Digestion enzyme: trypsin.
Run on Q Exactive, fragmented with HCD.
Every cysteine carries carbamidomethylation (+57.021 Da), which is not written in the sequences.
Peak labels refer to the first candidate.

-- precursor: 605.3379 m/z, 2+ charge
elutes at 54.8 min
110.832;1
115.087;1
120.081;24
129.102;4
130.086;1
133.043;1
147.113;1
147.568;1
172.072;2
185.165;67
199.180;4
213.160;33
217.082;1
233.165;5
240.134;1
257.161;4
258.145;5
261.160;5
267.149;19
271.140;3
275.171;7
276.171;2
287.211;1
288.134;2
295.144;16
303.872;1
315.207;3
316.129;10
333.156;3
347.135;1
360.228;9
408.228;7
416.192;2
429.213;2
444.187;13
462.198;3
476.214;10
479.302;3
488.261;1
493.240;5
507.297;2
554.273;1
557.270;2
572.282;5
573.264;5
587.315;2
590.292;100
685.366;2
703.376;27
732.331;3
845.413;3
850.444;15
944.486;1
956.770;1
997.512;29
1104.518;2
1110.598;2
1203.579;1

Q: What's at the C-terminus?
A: Lysine [K].

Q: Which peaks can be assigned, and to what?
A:
ion	m/z
Imm-F	120.081
y1-H2O	129.102
y1-NH3	130.086
y1	147.113
a2	185.165
b2	213.160
int. IF-CO	233.165
y2-H2O	257.161
y2-NH3	258.145
int. IF	261.160
int. FF-CO	267.149
y2	275.171
int. PW(+31.99)-CO	288.134
int. FF	295.144
int. PW(+31.99)	316.129
int. W(+31.99)Q	347.135
b3	360.228
int. IFF	408.228
int. LPW(+31.99)	429.213
int. PW(+31.99)Q	444.187
y3-NH3	476.214
a4	479.302
y3	493.240
b4	507.297
int. LPW(+31.99)Q	557.270
y4-H2O	572.282
y4-NH3	573.264
y4	590.292
y5	703.376
y6	850.444
y7	997.512
y8	1110.598

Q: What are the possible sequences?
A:
* VIFFLPW(+31.99)QK (90%)